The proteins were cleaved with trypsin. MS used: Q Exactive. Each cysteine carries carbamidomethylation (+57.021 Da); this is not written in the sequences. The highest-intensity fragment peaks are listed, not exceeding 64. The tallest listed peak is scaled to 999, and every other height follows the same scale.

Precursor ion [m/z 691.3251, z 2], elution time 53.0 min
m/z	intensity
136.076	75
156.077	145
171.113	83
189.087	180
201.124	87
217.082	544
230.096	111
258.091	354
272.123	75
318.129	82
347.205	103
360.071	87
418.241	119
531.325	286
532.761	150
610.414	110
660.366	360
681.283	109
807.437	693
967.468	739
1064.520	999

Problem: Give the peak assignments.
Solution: a2 (189.087) | b2 (217.082) | PC-CO internal (230.096) | PC internal (258.091) | b3 (318.129) | y3 (347.205) | y4 (418.241) | y5 (531.325) | y9++ (532.761) | y6 (660.366) | y7 (807.437) | y8 (967.468) | y9 (1064.520)

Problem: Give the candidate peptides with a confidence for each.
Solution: SETPCFEIATAR
Estimated confidence: 99%
Close rivals: none found

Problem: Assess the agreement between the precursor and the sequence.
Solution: Computed m/z 691.3245, giving +0.9 ppm error.